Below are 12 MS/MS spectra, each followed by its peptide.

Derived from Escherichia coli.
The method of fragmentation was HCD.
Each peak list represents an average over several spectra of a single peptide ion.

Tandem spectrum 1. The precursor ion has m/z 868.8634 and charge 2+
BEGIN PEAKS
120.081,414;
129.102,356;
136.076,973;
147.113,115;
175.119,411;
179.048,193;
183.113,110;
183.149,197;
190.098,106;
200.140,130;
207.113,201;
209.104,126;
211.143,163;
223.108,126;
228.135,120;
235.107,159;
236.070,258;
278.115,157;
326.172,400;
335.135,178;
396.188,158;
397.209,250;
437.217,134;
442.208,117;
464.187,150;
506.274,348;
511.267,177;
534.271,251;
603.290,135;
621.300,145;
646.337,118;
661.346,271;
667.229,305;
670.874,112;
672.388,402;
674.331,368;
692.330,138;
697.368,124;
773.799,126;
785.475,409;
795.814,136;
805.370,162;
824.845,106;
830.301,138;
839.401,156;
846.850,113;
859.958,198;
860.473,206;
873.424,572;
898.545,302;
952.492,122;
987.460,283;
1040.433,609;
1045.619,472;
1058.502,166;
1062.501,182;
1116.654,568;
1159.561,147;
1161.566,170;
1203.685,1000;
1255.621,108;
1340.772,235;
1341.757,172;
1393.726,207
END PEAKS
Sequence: FSYNGQPLYHYMGC[+57.0215] [fairly confident]
Protein: S-(hydroxymethyl)glutathione dehydrogenase (frmA, P25437)
Fragment annotation:
  136.076 Imm-Y
  1040.433 y8
  120.081 Imm-F
  674.331 int. PLYHY
  667.229 y5
  236.070 y2
  207.113 a2
  179.048 y1
  335.135 int. YNG
  511.267 int. PLYH
  805.370 int. PLYHYM
  235.107 b2
  464.187 int. YHY
  830.301 y6

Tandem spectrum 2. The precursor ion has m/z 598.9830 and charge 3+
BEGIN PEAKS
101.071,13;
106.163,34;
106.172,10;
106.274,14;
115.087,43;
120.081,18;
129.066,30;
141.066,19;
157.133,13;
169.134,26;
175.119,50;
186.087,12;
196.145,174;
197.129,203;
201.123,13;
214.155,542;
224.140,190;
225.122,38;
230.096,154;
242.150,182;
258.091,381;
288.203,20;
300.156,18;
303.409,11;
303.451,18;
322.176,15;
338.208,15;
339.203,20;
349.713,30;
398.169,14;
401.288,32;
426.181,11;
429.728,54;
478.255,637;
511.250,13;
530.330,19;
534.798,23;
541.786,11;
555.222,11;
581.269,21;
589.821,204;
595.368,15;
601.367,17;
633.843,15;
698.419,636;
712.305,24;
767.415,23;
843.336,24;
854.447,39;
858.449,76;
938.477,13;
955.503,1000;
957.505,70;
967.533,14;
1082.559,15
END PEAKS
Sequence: ETANIALDLSGDGLHLR [fairly confident]
Fragment annotation:
  175.119 y1
  854.447 y8
  767.415 y7
  288.203 y2
  1082.559 y10
  633.843 y12++
  595.368 y5
  398.169 b4-H2O
  967.533 y9
  511.250 b5-H2O
  541.786 y10++

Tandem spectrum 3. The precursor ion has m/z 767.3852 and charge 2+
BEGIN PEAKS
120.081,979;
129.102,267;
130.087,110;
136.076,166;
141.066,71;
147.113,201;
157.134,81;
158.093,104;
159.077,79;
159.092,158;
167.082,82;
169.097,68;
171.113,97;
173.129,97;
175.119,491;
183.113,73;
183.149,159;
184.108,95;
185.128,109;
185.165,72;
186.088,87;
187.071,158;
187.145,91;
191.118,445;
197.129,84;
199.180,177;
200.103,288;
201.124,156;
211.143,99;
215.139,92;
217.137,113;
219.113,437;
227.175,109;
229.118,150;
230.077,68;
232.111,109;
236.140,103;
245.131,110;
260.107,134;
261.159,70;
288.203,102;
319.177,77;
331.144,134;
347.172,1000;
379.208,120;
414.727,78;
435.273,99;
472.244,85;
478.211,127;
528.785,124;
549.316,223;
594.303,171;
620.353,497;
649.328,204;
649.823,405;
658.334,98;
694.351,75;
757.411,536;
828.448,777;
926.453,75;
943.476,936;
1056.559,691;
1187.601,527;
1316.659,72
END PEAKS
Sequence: FAQMLDAHANFLR [confident]
Protein: Peptidoglycan-associated lipoprotein (pal, P0A912)
Fragment annotation:
  347.172 b3
  120.081 Imm-F
  943.476 y8
  828.448 y7
  1056.559 y9
  757.411 y6
  1187.601 y10
  620.353 y5
  175.119 y1
  191.118 a2
  219.113 b2
  649.823 y11-NH3++
  200.103 int. AQ
  549.316 y4
  649.328 y11-H2O++
  594.303 y10++
  187.071 int. DA
  201.124 int. LD-CO
  229.118 int. LD
  260.107 int. QM
  331.144 int. AQM
  478.211 b4
  528.785 y9++
  379.208 y6++
  217.137 int. ML-CO
  245.131 int. ML
  232.111 int. QM-CO
  158.093 y1-NH3
  288.203 y2
  435.273 y3
  658.334 y11++
  186.088 int. AN
  472.244 y8++
  159.077 int. DA-CO
  414.727 y7++
  319.177 a3
  926.453 y8-NH3
  261.159 int. FL

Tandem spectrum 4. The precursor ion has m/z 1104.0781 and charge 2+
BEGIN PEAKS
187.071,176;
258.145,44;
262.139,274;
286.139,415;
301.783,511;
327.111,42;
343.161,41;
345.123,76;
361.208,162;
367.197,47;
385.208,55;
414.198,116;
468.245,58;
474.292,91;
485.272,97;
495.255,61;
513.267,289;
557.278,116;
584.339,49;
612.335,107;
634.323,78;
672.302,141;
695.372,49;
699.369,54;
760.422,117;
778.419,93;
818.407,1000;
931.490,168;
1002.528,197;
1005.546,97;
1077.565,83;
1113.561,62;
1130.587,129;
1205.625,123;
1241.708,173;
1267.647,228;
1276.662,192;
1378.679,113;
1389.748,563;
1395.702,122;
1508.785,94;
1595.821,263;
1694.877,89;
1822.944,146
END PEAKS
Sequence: GEVVGAVSIQHQALPSC[+57.0215]LVDK [confident]
Protein: HTH-type transcriptional regulator ArgP (argP, P0A8S1)
Fragment annotation:
  818.407 y7
  1389.748 b14
  286.139 b3
  513.267 b6
  262.139 y2
  1595.821 y14
  1267.647 y11
  1002.528 y9
  1276.662 b13
  187.071 b2
  931.490 y8
  361.208 y3
  1822.944 y17
  672.302 int. PSC[+57.0215]LVD
  1130.587 y10
  1205.625 b12
  1395.702 y12
  557.278 y10-NH3++
  1378.679 y12-NH3
  612.335 b7
  485.272 a6
  1508.785 y13
  778.419 b16-H2O++
  474.292 y4
  1694.877 y15
  1077.565 b11
  634.323 y5
  345.123 int. PSC[+57.0215]
  1113.561 y10-NH3
  495.255 b6-H2O
  385.208 b4
  699.369 b8
  695.372 b14++
  584.339 a7
  367.197 b4-H2O
  258.145 a3
  327.111 int. PSC[+57.0215]-H2O

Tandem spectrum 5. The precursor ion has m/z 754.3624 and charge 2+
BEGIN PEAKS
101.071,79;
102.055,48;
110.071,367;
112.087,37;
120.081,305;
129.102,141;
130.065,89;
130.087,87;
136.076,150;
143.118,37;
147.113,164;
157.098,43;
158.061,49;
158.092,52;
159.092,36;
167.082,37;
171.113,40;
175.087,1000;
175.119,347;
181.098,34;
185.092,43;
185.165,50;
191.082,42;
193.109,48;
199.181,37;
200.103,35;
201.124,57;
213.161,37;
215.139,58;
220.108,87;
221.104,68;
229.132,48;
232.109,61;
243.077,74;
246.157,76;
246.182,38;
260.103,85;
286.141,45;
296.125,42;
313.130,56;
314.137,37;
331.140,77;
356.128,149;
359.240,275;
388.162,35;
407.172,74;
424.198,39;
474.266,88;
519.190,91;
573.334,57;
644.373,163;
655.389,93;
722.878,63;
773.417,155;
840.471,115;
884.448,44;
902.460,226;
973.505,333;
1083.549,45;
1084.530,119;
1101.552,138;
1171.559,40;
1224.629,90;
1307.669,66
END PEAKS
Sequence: FG[+15.9949]WQAEEAVDIAR [confident]
Protein: Cysteine desulfurase IscS (iscS, P0A6B7)
Fragment annotation:
  175.119 y1
  973.505 y9
  120.081 Imm-F
  359.240 y3
  902.460 y8
  644.373 y6
  773.417 y7
  1101.552 y10
  1084.530 y10-NH3
  474.266 y4
  101.071 Imm-Q
  246.157 y2
  407.172 b3
  573.334 y5
  158.092 y1-NH3
  229.132 y2-NH3
  102.055 Imm-E
  286.141 int. AVD
  1083.549 y10-H2O
  884.448 y8-H2O
  112.087 Imm-R-NH3
  159.092 Imm-W
  388.162 int. G[+15.9949]WQ

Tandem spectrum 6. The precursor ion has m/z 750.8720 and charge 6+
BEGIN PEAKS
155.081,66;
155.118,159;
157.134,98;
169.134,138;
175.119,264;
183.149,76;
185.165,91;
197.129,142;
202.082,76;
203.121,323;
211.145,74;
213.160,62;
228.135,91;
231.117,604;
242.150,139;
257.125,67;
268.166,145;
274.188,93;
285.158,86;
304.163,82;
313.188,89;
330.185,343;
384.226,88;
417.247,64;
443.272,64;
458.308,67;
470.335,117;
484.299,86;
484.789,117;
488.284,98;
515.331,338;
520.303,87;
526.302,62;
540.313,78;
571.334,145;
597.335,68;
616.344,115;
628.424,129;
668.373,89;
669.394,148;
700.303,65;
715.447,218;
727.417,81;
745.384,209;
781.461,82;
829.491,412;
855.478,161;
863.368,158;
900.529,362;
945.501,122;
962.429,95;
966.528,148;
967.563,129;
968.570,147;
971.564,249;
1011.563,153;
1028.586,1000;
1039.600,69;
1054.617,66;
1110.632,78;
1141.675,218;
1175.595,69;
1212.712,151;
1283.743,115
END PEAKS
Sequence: GGTAHFEYVAGGASN[+0.9840]GLAHVAQDSEIPVAFGVLTTESIEQAIER [fairly confident]
Protein: 6,7-dimethyl-8-ribityllumazine synthase (ribE, P61714)
Fragment annotation:
  175.119 y1
  745.384 y6
  863.368 b8
  571.334 int. PVAFGV
  268.166 int. PVA
  242.150 int. GLA
  945.501 y8
  616.344 y5
  488.284 y4
  962.429 b9
  228.135 int. VAG
  313.188 int. QAI
  285.158 int. VAGG
  304.163 y2
  1175.595 y10
  257.125 int. AGGA
  700.303 b7
  417.247 y3

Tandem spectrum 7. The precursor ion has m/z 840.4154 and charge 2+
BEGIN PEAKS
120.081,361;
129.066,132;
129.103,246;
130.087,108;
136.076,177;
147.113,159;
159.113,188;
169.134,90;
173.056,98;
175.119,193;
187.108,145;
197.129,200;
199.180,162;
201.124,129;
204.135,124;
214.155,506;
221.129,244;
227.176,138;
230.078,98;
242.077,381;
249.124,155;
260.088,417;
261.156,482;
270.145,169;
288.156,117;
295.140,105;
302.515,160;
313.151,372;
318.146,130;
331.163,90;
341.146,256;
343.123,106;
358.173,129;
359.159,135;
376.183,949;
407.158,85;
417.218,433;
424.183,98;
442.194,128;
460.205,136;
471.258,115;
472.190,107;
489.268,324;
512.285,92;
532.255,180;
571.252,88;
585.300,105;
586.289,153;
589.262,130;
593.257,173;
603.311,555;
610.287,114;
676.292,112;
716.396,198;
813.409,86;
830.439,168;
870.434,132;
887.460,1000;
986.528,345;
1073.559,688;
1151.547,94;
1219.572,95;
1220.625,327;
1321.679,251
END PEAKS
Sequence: GDSVTFSVGNINLN[+0.9840]GGK [confident]
Fragment annotation:
  887.460 y9
  376.183 y4
  1073.559 y11
  603.311 y6
  261.156 y3
  260.088 b3
  242.077 b3-H2O
  120.081 Imm-F
  986.528 y10
  1220.625 y12
  489.268 y5
  341.146 b4-H2O
  1321.679 y13
  129.103 y1-H2O
  221.129 int. TF-CO
  716.396 y7
  270.145 int. SVT-H2O
  830.439 y8
  147.113 y1
  249.124 int. TF
  586.289 y6-NH3
  187.108 y2-NH3
  460.205 b5
  359.159 b4
  870.434 y9-NH3
  589.262 b6-H2O
  358.173 y4-H2O
  201.124 int. VT
  442.194 b5-H2O
  204.135 y2
  288.156 int. SVT
  676.292 b7-H2O
  130.087 y1-NH3
  173.056 b2
  230.078 int. N[+0.9840]GG
  331.163 a4
  813.409 y8-NH3

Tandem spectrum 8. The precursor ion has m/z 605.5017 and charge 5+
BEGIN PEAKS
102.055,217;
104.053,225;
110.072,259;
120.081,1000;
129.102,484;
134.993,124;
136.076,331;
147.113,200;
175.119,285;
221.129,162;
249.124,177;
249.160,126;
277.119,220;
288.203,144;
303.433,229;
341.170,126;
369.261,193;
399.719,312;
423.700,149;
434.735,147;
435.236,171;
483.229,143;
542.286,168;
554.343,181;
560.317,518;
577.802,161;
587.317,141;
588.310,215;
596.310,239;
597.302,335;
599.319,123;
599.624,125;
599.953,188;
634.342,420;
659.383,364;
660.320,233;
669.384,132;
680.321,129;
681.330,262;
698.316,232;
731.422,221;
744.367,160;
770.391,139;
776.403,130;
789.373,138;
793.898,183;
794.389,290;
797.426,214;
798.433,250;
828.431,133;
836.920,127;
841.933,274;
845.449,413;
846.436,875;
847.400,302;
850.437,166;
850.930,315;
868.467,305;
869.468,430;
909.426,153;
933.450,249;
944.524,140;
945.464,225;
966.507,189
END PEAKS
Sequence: FTTHPNPNVGC[+57.0215]VIVKDGEIVGEGYHQR [confident]
Protein: Riboflavin biosynthesis protein RibD (ribD, P25539)
Fragment annotation:
  120.081 Imm-F
  846.436 y23+++
  136.076 Imm-Y
  850.930 y15++ 13C
  794.389 y14++ 13C
  175.119 y1
  841.933 y15-NH3++
  110.072 Imm-H
  660.320 y5
  698.316 b6
  945.464 y8
  102.055 Imm-E
  793.898 y14++
  249.124 b2
  850.437 y15++
  221.129 a2
  744.367 y13++
  909.426 b8
  423.700 y7++
  789.373 y6
  680.321 y12++

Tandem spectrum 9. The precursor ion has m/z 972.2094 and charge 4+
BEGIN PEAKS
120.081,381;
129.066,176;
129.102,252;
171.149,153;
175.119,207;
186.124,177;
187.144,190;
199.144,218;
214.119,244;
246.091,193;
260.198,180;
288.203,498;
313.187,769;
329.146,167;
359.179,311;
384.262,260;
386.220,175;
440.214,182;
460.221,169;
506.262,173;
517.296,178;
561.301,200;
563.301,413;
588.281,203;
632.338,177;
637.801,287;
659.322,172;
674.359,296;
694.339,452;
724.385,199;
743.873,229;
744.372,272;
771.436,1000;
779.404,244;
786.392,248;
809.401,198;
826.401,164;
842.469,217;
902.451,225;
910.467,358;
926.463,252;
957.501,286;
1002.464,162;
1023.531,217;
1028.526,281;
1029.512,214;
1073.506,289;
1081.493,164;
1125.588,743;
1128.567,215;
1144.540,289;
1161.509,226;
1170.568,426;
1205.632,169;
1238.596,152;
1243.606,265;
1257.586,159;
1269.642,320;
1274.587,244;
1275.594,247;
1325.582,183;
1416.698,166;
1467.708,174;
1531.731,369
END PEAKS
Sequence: GEPSEGMLC[+57.0215]SFSELGISDDHSGIIELPADAPIGTDIR [fairly confident]
Protein: Phenylalanine--tRNA ligase beta subunit (pheT, P07395)
Fragment annotation:
  771.436 y7
  1125.588 y11
  288.203 y2
  563.301 y11++
  120.081 Imm-F
  957.501 y9
  1028.526 y10
  842.469 y8
  1029.512 y10 13C
  175.119 y1
  561.301 y5
  386.220 y7++
  506.262 y10-NH3++

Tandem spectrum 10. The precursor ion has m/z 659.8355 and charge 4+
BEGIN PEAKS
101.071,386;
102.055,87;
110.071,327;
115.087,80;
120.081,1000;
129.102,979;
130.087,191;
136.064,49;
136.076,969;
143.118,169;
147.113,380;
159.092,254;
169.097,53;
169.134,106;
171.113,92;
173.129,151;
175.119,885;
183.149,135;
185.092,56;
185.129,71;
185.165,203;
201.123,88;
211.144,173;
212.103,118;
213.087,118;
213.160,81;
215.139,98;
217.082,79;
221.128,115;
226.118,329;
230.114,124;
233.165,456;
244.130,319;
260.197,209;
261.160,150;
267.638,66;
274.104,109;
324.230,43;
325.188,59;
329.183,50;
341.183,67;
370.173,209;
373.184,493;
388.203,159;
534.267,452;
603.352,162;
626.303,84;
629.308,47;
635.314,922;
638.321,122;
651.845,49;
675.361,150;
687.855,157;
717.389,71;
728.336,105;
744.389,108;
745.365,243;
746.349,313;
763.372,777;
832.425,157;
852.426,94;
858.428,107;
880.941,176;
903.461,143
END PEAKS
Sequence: FIDKVNDAKEN[+0.9840]VLTDGIQTFPDR [confident]
Protein: Putative glucose-6-phosphate 1-epimerase (yeaD, P39173)
Fragment annotation:
  120.081 Imm-F
  635.314 y5
  175.119 y1
  763.372 y6
  373.184 y6-H2O++
  233.165 a2
  534.267 y4
  101.071 Imm-Q
  244.130 b4-NH3++
  746.349 y6-NH3
  745.365 y6-H2O
  370.173 y3-NH3
  185.165 int. VL-CO
  880.941 b16++
  143.118 int. GI-CO
  603.352 b5
  687.855 b12++
  832.425 b7
  261.160 b2
  903.461 b8
  230.114 int. QT
  638.321 b11++
  213.087 int. PD
  212.103 int. QT-H2O
  274.104 int. TDG
  744.389 b13++
  215.139 int. LT
  852.426 b15++
  171.113 int. GI
  102.055 Imm-E
  213.160 int. VL
  217.082 int. TD
  717.389 b6
  267.638 y4++
  185.092 int. PD-CO
  329.183 int. AKE
  629.308 b11-H2O++

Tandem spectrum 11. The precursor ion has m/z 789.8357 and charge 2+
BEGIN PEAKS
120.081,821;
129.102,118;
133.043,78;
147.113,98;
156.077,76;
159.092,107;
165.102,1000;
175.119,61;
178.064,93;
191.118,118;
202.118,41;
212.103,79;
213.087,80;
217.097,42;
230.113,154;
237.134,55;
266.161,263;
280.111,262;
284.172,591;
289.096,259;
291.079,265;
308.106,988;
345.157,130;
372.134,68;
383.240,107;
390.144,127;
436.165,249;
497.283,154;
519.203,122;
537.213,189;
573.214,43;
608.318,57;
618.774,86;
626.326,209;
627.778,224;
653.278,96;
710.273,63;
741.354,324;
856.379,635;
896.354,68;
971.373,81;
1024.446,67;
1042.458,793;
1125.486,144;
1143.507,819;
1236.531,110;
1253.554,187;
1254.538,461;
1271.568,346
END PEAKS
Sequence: FC[+57.0215]QTWDDENVHK [confident]
Fragment annotation:
  308.106 b2
  120.081 Imm-F
  1143.507 y9
  1042.458 y8
  856.379 y7
  284.172 y2
  1254.538 y10-NH3
  1271.568 y10
  741.354 y6
  266.161 y2-H2O
  280.111 a2
  289.096 int. C[+57.0215]Q
  436.165 b3
  627.778 y10-NH3++
  626.326 y5
  537.213 b4
  1253.554 y10-H2O
  230.113 int. QT
  497.283 y4
  1125.486 y9-H2O
  390.144 int. C[+57.0215]QT
  519.203 b4-H2O
  129.102 y1-H2O
  159.092 Imm-W
  383.240 y3
  147.113 y1
  212.103 int. QT-H2O
  133.043 Imm-C(cam)
  372.134 int. C[+57.0215]QT-H2O
  1024.446 y8-H2O
  608.318 y5-H2O
  237.134 int. VH
  202.118 int. QT-CO

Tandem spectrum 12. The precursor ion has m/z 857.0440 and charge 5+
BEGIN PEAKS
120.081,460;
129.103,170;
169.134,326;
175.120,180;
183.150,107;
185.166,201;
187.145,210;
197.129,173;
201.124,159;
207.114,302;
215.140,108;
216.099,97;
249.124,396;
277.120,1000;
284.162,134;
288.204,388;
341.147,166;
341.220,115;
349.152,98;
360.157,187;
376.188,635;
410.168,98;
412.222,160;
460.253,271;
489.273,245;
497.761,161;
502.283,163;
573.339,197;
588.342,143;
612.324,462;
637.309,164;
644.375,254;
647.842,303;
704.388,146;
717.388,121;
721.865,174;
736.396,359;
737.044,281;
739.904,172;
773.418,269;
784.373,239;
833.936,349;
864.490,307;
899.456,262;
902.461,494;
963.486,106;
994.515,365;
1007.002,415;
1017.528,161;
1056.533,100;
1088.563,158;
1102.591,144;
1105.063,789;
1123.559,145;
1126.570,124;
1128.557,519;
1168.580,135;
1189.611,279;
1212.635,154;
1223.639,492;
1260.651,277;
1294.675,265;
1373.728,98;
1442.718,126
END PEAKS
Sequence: FEVLVEVNDNKPFDLVTLPVSQMGMAIAPFDKPHPVMR [confident]
Protein: Multicopper oxidase CueO (cueO, P36649)
Fragment annotation:
  277.120 b2
  1105.063 y20++
  376.188 b3
  1223.639 y10
  612.324 y10++
  120.081 Imm-F
  1007.002 y18++
  249.124 a2
  736.396 y6
  833.936 y15++
  169.134 int. PV-CO
  864.490 y7
  647.842 y11++
  737.044 y20+++
  1260.651 b34+++
  1294.675 y11
  899.456 y16++
  489.273 b4
  187.145 int. TL-CO
  360.157 int. PFD
  175.120 y1
  197.129 int. PV
  739.904 y13++
  502.283 y4
  412.222 int. PVSQ
  201.124 int. VT
  704.388 y12++
  588.342 b5
  284.162 int. PVS
  717.388 b6
  215.140 int. TL
  963.486 y17++
  1056.533 y19++
  216.099 int. SQ